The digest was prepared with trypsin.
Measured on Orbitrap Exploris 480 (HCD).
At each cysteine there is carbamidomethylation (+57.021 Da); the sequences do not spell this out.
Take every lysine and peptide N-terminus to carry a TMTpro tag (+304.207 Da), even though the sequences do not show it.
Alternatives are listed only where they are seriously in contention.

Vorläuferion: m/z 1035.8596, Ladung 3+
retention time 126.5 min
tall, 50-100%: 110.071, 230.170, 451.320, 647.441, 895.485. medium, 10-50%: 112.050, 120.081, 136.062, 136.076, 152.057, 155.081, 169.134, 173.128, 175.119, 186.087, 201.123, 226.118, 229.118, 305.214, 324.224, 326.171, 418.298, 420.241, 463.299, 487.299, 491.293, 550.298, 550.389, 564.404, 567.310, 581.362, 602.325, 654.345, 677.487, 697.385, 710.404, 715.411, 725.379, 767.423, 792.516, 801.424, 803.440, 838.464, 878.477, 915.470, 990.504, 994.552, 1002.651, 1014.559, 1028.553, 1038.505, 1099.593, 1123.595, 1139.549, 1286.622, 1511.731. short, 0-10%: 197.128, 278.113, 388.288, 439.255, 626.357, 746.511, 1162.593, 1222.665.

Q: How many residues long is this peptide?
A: A total of 22 residues.

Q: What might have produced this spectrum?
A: WYFGGLASCGAACCTHPLDLLK [0.99]

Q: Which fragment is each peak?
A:
110.071  H immonium
120.081  F immonium
136.076  Y immonium
305.214  cleaved tag
326.171  internal PLD
439.255  internal PLDL
451.320  y1
463.299  a1
491.293  b1
564.404  y2
626.357  a2
677.487  y3
792.516  y4
801.424  b3
915.470  b5
1002.651  y6
1028.553  b6
1099.593  b7
Probably mixed in: IYEGQVEVTGDEYNVESIDGQPGAFTCYLDAGLAR, 4+, precursor 1036.00. Ions: y1 175.119, y5 487.299, b2 581.362, y6 602.325, b3 710.404, y7 715.411, b4 767.423, y8 878.477, b5 895.485, b6 994.552, y9 1038.505, b7 1123.595, y10 1139.549, b8 1222.665, y11 1286.622, y14 1511.731